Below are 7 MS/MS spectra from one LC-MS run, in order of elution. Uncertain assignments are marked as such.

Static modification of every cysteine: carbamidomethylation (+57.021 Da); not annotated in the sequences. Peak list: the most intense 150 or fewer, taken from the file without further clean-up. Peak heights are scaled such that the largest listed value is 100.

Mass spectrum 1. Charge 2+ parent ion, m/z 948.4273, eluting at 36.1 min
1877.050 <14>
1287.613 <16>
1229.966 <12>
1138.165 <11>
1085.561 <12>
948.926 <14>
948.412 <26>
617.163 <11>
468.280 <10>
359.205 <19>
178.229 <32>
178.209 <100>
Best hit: SQTYESDGK[+114.0429]NQANPSR
Confidence in the match: low
Fragment matches:
* 359.205 = y_3
* 1085.561 = y_9
* 1287.613 = y_11

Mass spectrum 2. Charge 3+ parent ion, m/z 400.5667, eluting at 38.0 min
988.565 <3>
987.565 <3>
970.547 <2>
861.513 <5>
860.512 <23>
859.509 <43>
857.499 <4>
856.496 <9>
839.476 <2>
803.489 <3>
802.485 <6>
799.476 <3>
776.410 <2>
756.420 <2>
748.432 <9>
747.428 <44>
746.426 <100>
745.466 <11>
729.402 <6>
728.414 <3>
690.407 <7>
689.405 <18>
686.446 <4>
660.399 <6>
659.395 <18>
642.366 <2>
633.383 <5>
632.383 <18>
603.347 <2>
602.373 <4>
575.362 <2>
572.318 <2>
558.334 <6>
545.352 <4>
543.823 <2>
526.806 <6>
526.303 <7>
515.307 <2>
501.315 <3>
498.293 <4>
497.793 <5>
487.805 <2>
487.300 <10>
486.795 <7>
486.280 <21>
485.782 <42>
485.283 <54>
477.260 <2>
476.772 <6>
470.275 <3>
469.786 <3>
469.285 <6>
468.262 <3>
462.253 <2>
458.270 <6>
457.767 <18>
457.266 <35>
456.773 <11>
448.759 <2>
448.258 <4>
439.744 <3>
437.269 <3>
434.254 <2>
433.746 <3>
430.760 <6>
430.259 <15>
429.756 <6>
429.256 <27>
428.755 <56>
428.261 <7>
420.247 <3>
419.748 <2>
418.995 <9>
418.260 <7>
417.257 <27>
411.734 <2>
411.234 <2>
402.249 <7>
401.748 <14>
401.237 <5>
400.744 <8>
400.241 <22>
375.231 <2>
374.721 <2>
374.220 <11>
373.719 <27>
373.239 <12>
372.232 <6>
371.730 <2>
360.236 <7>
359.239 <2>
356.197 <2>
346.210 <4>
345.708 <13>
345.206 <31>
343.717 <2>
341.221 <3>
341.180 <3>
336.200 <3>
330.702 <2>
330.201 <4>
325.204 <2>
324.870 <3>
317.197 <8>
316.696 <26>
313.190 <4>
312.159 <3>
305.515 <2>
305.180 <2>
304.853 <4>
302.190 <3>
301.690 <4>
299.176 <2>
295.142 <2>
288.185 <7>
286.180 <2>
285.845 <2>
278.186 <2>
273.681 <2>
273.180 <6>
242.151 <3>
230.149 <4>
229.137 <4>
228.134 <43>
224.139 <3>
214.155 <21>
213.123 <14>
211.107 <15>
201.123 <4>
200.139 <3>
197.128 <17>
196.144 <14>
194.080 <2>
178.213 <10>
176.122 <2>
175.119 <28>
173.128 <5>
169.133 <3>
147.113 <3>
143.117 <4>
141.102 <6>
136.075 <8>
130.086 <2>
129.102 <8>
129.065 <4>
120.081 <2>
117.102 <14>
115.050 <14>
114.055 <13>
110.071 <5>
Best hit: LQNLEGKK[+114.0429]R
Confidence in the match: high
Fragment matches:
* 175.119 = y_1
* 417.257 = y_2
* 545.352 = y_3
* 273.180 = y_3^2
* 602.373 = y_4
* 301.690 = y_4^2
* 242.151 = b_2
* 356.197 = b_3
* 224.139 = b_2-18
* 214.155 = a_2
* 176.122 = y_1 isotope
* 273.681 = y_3^2 isotope
* 302.190 = y_4^2 isotope
* 418.260 = y_2 isotope

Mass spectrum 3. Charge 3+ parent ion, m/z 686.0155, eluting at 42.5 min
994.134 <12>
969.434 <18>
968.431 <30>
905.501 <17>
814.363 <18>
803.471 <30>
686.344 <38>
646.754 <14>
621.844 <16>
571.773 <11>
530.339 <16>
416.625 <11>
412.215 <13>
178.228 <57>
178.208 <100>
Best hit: KPQEEDSPGPSTSSVLK[+114.0429]R
Confidence in the match: low
Fragment matches:
* 530.339 = y_3
* 803.471 = y_6
* 621.844 = y_11^2
* 814.363 = b_7
* 968.431 = b_9
* 969.434 = b_9 isotope

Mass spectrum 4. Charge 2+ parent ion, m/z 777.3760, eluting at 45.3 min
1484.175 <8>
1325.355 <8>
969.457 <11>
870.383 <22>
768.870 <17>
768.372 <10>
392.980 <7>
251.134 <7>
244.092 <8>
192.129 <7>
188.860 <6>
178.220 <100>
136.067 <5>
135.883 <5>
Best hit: QDVK[+114.0429]VFSEDGTSK
Confidence in the match: high
Fragment matches:
* 870.383 = y_8
* 969.457 = y_9
* 244.092 = b_2
* 768.372 = parent-18^2
* 768.870 = parent-17^2

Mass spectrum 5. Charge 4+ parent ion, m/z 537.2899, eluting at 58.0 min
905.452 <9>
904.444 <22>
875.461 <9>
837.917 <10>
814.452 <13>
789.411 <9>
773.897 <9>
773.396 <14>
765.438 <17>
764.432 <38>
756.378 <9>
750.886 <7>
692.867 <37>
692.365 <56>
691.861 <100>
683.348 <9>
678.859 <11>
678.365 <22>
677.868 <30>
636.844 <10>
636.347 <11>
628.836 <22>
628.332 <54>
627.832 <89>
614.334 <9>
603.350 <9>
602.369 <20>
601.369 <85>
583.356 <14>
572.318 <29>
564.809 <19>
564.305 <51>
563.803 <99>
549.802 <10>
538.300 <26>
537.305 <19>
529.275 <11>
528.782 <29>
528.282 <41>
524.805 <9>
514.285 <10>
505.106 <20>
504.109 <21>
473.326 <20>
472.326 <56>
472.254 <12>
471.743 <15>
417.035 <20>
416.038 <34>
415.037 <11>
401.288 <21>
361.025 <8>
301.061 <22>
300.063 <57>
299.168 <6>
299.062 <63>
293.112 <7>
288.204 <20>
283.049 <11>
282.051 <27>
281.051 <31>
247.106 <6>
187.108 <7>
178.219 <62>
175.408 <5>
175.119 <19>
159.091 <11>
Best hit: RK[+114.0429]EREELAQQYEAILR
Confidence in the match: very high
Fragment matches:
* 175.119 = y_1
* 288.204 = y_2
* 401.288 = y_3
* 472.326 = y_4
* 601.369 = y_5
* 764.432 = y_6
* 471.743 = b_6^2
* 563.803 = b_8^2
* 627.832 = b_9^2
* 691.861 = b_10^2
* 773.396 = b_11^2
* 837.917 = b_12^2
* 583.356 = y_5-18
* 875.461 = y_7-17
* 683.348 = b_10-17^2
* 293.112 = YE internal
* 528.282 = REEL internal
* 473.326 = y_4 isotope
* 564.305 = b_8^2 isotope
* 564.809 = b_8^2 2nd isotope
* 602.369 = y_5 isotope
* 628.332 = b_9^2 isotope
* 628.836 = b_9^2 2nd isotope
* 692.365 = b_10^2 isotope
* 692.867 = b_10^2 2nd isotope
* 765.438 = y_6 isotope
* 773.897 = b_11^2 isotope

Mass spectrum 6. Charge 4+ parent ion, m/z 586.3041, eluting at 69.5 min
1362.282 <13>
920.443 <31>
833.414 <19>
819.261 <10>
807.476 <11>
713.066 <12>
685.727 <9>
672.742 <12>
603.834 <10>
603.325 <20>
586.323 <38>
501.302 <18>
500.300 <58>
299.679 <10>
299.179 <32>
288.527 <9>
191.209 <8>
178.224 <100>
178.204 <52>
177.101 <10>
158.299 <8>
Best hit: RPVFPPLCGDGLLSGK[+114.0429]EETR
Confidence in the match: high
Fragment matches:
* 833.414 = y_6
* 920.443 = y_7
* 500.300 = b_4
* 299.179 = b_5^2
* 807.476 = b_7
* 299.679 = b_5^2 isotope
* 501.302 = b_4 isotope

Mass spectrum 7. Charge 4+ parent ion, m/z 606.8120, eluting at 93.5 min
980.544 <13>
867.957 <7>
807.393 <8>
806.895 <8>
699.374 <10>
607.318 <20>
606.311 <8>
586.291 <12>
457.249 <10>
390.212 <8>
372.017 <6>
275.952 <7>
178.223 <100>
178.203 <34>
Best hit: FK[+114.0429]IGDQEFDHLPALLEFYK
Confidence in the match: high
Fragment matches:
* 457.249 = y_3
* 586.291 = y_4
* 699.374 = y_5
* 980.544 = y_8
* 390.212 = b_2
* 806.895 = b_13^2
* 807.393 = b_13^2 isotope

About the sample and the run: The sample was taken from Homo sapiens. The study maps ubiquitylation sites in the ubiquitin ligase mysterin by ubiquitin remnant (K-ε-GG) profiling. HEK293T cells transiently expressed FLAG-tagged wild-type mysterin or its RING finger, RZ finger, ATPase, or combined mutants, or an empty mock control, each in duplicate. The protease used was trypsin. Acquisition: HCD on Orbitrap Fusion Lumos.